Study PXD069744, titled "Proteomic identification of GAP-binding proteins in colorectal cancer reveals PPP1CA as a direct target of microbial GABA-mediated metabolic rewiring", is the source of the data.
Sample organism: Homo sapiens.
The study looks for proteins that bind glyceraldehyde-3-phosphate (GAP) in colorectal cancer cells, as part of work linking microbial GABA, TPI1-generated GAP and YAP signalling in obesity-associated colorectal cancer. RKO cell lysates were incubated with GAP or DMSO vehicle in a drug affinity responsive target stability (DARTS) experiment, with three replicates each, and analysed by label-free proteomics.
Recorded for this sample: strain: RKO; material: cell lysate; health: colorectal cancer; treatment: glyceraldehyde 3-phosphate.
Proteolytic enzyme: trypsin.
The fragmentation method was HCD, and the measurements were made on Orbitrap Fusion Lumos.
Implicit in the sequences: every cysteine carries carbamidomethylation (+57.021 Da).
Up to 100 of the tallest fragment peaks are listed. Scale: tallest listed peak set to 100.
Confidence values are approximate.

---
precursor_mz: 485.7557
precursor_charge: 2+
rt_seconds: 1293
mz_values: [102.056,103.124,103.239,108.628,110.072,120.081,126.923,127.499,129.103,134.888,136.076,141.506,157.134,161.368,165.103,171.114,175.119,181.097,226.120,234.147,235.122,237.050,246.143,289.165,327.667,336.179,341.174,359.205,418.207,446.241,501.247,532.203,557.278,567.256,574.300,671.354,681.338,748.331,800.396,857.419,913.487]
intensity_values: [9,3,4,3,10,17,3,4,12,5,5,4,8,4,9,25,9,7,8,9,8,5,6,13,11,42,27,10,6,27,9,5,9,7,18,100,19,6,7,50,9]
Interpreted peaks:
- 175.119: y1 +R
- 359.205: y3 +PS
- 446.241: y4 +S
- 574.300: y5 +Q
- 671.354: y6 +P
- 336.179: y6++
- 800.396: y7 +E
- 857.419: y8 +G
- 171.114: b2 +IG
- 557.278: y5-NH3
- 327.667: y6-NH3++
- 226.120: internal PQ
- 102.056: Imm-E
Proposed sequence: IGEPQSPSR, probability 99%
Modified residues: none
Chemical formula: C40H67N13O15
Bond coverage: 7 of 8
Source protein: EF-hand domain-containing protein D2 (EFHD2, Q96C19)
Neutral mass: 969.497 Da